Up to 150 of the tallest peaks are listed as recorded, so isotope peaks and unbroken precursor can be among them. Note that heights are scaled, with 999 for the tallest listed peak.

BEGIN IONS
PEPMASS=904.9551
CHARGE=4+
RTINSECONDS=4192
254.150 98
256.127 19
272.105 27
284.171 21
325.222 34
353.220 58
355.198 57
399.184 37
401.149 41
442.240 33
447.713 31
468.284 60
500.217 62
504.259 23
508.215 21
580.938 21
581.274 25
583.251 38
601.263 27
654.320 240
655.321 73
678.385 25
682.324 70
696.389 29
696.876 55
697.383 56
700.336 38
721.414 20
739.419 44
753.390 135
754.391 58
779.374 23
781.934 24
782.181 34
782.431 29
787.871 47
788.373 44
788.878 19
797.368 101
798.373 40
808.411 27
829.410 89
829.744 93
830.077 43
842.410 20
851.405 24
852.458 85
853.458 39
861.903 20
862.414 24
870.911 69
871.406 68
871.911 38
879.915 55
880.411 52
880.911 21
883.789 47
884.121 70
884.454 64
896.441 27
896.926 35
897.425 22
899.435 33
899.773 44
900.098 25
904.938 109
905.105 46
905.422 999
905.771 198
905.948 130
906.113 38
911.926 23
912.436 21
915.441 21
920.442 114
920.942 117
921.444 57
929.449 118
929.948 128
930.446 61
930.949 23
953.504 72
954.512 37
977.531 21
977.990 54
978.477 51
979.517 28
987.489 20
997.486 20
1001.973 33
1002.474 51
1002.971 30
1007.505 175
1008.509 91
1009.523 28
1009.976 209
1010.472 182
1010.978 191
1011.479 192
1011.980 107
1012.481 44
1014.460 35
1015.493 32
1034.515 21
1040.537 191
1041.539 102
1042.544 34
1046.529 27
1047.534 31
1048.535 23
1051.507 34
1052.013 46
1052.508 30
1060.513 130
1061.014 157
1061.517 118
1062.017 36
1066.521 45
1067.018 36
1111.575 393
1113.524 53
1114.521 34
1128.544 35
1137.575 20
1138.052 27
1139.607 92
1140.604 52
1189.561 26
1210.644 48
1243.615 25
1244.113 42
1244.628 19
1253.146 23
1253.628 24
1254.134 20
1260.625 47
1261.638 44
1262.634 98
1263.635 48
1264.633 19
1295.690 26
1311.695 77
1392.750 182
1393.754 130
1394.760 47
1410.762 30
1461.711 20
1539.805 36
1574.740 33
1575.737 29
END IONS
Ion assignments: none
Possible identities: unassigned
Measured neutral mass: 3615.791 Da

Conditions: Source species: Homo sapiens. Digest: trypsin. Spectra were acquired by HCD fragmentation; the instrument was Q Exactive HF.